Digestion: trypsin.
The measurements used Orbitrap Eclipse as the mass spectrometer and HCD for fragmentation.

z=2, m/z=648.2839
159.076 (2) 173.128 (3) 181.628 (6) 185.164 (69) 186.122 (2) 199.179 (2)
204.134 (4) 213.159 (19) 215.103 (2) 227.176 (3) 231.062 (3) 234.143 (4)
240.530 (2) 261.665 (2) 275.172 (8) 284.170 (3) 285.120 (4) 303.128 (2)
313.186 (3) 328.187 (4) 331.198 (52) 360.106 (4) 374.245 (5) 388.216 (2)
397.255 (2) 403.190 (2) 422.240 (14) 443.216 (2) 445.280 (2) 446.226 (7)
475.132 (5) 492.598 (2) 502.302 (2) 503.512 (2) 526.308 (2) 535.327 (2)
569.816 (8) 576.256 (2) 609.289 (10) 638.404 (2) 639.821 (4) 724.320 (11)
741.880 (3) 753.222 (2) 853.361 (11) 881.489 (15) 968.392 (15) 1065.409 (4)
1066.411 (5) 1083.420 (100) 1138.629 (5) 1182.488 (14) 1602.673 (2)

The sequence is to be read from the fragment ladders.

Neutral precursor mass: 1294.553 Da, from m/z 648.2839 at charge 2+.

y series (read from the C-terminus; start 19.018, water plus a proton):
y2 234.143: +215.125 = a mass that would fit K + S
y3 331.198: +97.055 = P
y4 446.226: +115.028 = D
y5 609.289: +163.063 = Y
y6 724.320: +115.031 = D
y7 853.361: +129.041 = E
y8 968.392: +115.031 = D
y9 1083.420: +115.028 = D
y10 1182.488: +99.068 = V
The gap from the last y ion to the whole peptide (MH+) is 113.07, which corresponds to L/I

b series, N-terminal residue first, counted from a proton (1.007):
b2 213.159: +212.152 = a mass that would fit L/I + V
b3 328.187: +115.028 = D
b4 443.216: +115.029 = D

Combined: LVDDEDYDP{215.125}. These steps give only the mass of each gap. Each L may be isoleucine.

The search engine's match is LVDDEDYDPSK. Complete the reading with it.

The gap of 215.125 is SK, calculated 215.127.
Peptide mass: 1294.556 Da (calculated).

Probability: 99%
Assigned peaks: 1083.420 (y(9)+), 185.164 (a(2)+), 331.198 (y(3)+), 213.159 (b(2)+), 968.392 (y(8)+), 1182.488 (y(10)+), 724.320 (y(6)+), 853.361 (y(7)+), 609.289 (y(5)+), 446.226 (y(4)+), 475.132 (int DDED), 1066.411 (y(9)-H2O+ 13C), 1065.409 (y(9)-H2O+), 360.106 (int DDE), 328.187 (b(3)+), 234.143 (y(2)+), 231.062 (int DD), 313.186 (y(3)-H2O+), 443.216 (b(4)+), 215.103 (int VD)